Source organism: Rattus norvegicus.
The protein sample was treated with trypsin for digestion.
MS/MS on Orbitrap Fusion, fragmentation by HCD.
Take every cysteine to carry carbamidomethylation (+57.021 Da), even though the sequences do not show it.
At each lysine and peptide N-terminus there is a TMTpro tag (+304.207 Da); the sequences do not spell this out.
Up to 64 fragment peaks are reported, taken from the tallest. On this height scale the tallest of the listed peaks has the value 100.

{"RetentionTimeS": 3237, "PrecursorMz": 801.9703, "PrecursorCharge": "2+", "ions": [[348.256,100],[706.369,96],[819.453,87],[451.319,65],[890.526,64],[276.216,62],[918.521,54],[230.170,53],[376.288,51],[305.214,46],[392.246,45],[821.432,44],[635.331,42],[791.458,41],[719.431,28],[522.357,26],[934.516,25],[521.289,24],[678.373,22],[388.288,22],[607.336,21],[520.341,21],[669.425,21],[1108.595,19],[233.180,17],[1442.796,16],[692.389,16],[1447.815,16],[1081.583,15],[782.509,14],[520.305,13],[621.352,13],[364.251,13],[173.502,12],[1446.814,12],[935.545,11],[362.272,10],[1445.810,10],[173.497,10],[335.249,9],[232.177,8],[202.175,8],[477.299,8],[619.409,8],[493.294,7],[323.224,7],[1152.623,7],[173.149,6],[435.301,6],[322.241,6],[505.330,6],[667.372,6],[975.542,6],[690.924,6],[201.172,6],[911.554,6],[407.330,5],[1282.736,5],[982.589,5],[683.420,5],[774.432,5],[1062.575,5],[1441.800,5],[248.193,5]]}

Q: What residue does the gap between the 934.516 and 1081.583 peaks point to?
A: Delta = 147.067; match: phenylalanine (F) (residue mass 147.068).

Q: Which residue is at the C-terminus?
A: K, lysine.

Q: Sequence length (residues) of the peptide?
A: Number of residues: 9.

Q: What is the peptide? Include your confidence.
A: SQTAELFAK (prob. 99%)

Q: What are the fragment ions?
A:
* 451.32 = y(1)
* 522.36 = y(2)
* 669.43 = y(3)
* 782.51 = y(4)
* 911.55 = y(5)
* 982.59 = y(6)
* 392.25 = b(1)
* 520.31 = b(2)
* 621.35 = b(3)
* 692.39 = b(4)
* 821.43 = b(5)
* 934.52 = b(6)
* 1081.58 = b(7)
* 1152.62 = b(8)
* 505.33 = y(2)-NH3
* 364.25 = a(1)
* 305.21 = cleaved tag

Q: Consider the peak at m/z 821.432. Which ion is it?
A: The peak at m/z 821.432 comes from b(5), that is, the first 5 residues (SQTAE), charge 1+.

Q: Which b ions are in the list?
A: b1, b2, b3, b4, b5, b6, b7 and b8.